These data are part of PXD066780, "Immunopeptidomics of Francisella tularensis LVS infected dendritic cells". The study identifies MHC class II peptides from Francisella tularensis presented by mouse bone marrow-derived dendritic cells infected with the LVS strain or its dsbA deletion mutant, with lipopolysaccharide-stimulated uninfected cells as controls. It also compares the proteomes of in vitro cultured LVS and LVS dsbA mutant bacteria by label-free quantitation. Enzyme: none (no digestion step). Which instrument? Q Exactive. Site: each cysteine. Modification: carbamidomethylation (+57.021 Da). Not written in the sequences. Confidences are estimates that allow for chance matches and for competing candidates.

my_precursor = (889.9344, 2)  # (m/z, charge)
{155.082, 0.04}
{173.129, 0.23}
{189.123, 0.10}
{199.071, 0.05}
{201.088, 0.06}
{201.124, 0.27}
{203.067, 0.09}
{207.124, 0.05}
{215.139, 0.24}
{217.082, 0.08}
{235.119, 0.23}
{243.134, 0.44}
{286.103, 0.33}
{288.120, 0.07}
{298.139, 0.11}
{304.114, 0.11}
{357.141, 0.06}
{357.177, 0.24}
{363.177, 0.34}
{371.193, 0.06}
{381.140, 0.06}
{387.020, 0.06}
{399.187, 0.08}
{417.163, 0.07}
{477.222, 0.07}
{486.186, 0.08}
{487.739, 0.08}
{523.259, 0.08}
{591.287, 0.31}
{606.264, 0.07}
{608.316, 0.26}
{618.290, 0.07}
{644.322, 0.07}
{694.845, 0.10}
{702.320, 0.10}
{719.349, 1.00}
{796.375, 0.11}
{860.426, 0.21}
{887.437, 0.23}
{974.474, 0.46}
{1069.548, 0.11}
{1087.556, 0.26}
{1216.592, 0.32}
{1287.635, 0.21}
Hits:
  LENPHQPASLEATDSLG	99%
Chemical formula: C75H119N21O29
Calculated monoisotopic mass: 1777.8483 Da
Precursor error: +3.4 ppm
Cleavages seen: 11 of 16
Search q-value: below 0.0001
Species: Mus musculus
Neutral mass: 1777.854 Da
Order taken from the database: L1-E2, P4-H5, P7-A8, D14-S15, L16-G17
Fragment ions: 173.129 is int SL-CO, 189.123 is y2, 199.071 is int TD-H2O, 201.088 is int EA, 201.124 is int SL, 203.067 is int DS, 207.124 is int PH-CO, 215.139 is a2, 217.082 is int TD, 235.119 is int PH, 243.134 is b2, 286.103 is int TDS-H2O, 288.120 is int ATD, 304.114 is int TDS, 357.177 is b3, 363.177 is int PHQ, 417.163 is int EATD, 477.222 is int NPHQ, 487.739 is b9^2, 591.287 is b5, 644.322 is b12^2, 694.845 is b13^2, 702.320 is b6-NH3, 719.349 is b6, 887.437 is b8, 974.474 is b9, 1069.548 is b10-H2O, 1087.556 is b10, 1216.592 is b11, 1287.635 is b12